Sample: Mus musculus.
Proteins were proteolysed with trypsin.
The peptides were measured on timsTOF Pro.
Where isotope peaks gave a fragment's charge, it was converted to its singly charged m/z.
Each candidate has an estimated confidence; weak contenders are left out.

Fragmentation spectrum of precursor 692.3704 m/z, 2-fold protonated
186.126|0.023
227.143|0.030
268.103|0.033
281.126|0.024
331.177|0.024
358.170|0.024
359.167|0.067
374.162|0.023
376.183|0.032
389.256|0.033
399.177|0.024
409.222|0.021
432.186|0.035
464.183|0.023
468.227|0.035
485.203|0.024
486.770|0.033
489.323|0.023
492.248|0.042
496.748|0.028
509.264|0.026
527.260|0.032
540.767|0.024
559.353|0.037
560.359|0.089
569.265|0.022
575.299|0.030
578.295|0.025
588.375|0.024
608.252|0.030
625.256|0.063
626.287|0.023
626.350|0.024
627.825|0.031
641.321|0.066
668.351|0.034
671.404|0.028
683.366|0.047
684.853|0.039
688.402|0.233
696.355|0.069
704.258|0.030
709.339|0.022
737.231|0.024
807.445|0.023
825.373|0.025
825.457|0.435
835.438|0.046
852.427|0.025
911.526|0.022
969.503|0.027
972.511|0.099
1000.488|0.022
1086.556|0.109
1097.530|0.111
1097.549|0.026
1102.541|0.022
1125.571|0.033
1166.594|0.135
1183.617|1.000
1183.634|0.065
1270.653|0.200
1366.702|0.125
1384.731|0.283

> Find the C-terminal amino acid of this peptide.
Arginine, R.

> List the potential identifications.
LSPNFHEAVTLR (prob. 99%)

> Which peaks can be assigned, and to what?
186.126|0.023 none
227.143|0.030 none
268.103|0.033 none
281.126|0.024 none
331.177|0.024 none
358.170|0.024 none
359.167|0.067 none
374.162|0.023 none
376.183|0.032 none
389.256|0.033 y(3)
399.177|0.024 int(NFH)
409.222|0.021 none
432.186|0.035 none
464.183|0.023 none
468.227|0.035 none
485.203|0.024 none
486.770|0.033 y(8)²⁺
489.323|0.023 none
492.248|0.042 none
496.748|0.028 none
509.264|0.026 none
527.260|0.032 none
540.767|0.024 none
559.353|0.037 y(5)
560.359|0.089 none
569.265|0.022 none
575.299|0.030 none
578.295|0.025 none
588.375|0.024 none
608.252|0.030 none
625.256|0.063 none
626.287|0.023 none
626.350|0.024 none
627.825|0.031 none
641.321|0.066 none
668.351|0.034 a(6)
671.404|0.028 none
683.366|0.047 precursor-H2O²⁺
684.853|0.039 none
688.402|0.233 y(6)
696.355|0.069 b(6)
704.258|0.030 none
709.339|0.022 none
737.231|0.024 none
807.445|0.023 y(7)-H2O
825.373|0.025 b(7)
825.457|0.435 y(7)
835.438|0.046 none
852.427|0.025 none
911.526|0.022 none
969.503|0.027 none
972.511|0.099 y(8)
1000.488|0.022 none
1086.556|0.109 y(9)
1097.530|0.111 none
1097.549|0.026 none
1102.541|0.022 none
1125.571|0.033 none
1166.594|0.135 y(10)-NH3
1183.617|1.000 y(10)
1183.634|0.065 none
1270.653|0.200 y(11)
1366.702|0.125 none
1384.731|0.283 none

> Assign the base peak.
The identity of the m/z 1183.617 peak is y(10): the last 10 residues (PNFHEAVTLR), charge 1+.

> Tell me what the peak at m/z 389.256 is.
m/z 389.256 is assigned as y(3), that is, the last 3 residues (TLR), charge 1+.